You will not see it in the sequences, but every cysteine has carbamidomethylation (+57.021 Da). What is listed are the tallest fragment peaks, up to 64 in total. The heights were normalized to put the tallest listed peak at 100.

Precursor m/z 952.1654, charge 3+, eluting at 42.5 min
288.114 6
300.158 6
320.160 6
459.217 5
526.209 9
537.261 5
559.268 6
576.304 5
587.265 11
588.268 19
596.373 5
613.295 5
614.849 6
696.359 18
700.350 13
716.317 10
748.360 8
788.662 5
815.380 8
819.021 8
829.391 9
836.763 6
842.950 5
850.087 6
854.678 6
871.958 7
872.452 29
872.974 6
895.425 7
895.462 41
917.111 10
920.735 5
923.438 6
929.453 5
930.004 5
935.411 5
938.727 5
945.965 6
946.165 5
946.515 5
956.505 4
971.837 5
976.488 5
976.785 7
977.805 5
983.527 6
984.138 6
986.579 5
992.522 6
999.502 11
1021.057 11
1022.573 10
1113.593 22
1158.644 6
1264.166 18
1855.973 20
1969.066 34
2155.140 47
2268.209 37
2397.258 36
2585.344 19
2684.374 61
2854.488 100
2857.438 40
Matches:
#1 AVTGEELDAILPLAAGGPVHMHVAEQTK, probability 0.90
Mods: none
Chemical formula: C125H204N34O40S
Error: +1.7 ppm
Explained intensity: 52%
Bonds covered: 10 of 27
Source protein: N-formimino-L-glutamate deiminase (CCNA_01012, A0A0H3C6Y1)
Protein positions: 219-246
Protein's organism: Caulobacter vibrioides
Measured neutral mass: 2853.474 Da
Fragment ions:
300.158,int. LDA
559.268,y5-NH3
576.304,y5
587.265,b6
700.350,b7
815.380,b8
871.958,y17++
895.462,y26+++
946.165,p-H2O+++
956.505,b20++
999.502,b10
1855.973,y18
1969.066,y19
2155.140,y21
2268.209,y22
2397.258,y23
2684.374,y26
2854.488,p

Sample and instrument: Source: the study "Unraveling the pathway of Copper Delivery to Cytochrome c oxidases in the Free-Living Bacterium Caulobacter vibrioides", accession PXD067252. The sample comes from Caulobacter vibrioides NA1000. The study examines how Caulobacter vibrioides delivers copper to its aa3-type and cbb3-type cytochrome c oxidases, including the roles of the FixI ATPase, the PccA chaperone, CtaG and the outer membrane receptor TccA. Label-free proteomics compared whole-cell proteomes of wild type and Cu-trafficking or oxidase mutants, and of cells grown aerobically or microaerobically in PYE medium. Recorded for this sample: strain: NA1000; material: whole cells. Peptides were generated by digestion with trypsin. Which instrument? timsTOF Pro.